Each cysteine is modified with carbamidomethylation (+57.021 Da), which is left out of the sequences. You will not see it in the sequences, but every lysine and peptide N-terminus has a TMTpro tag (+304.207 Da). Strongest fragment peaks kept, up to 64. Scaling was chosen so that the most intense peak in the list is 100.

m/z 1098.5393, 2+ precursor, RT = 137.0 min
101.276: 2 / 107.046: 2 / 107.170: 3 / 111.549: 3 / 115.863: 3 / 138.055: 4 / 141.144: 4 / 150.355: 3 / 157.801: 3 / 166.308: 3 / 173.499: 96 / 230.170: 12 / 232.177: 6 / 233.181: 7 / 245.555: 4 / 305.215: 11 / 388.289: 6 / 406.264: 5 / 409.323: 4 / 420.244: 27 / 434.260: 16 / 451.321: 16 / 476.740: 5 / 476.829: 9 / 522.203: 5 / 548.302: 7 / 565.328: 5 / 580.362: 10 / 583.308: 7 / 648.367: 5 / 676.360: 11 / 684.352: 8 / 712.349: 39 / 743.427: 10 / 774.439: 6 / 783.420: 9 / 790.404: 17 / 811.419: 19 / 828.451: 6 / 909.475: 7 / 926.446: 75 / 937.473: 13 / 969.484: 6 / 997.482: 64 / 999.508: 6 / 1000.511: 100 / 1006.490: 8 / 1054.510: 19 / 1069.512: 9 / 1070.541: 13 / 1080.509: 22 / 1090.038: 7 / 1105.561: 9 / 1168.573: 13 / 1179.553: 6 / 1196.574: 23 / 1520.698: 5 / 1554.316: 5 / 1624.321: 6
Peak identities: 451.321 = y1; 580.362 = y2; 743.427 = y3; 1000.511 = y5; 434.260 = b1; 548.302 = b2; 676.360 = b3; 790.404 = b4; 937.473 = b5; 1196.574 = b7; 1179.553 = b7-NH3; 406.264 = a1; 648.367 = a3; 909.475 = a5; 1168.573 = a7; 1090.038 = precursor-NH3(2+); 305.215 = whole tag
Plausible peptides:
  ENQNFCVPCYEK	99%
Modified residues: only the fixed ones | Elemental formula: C83[13C]14H148N20[15N]4O29S2 | Theoretical neutral mass: 2195.0637 Da | Intensity explained: 33% | Protein: Four and a half LIM domains protein 2 (Fhl2, O70433) | Residues: 145-156 | Observed mass: 2195.064 Da | Residues whose order the peaks leave open: C6-V7, P8-C9

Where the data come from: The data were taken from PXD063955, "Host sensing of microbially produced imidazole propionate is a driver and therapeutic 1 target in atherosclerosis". The sample originates from Mus musculus. The protein sample was treated with trypsin for digestion. Acquisition: HCD on Orbitrap Fusion.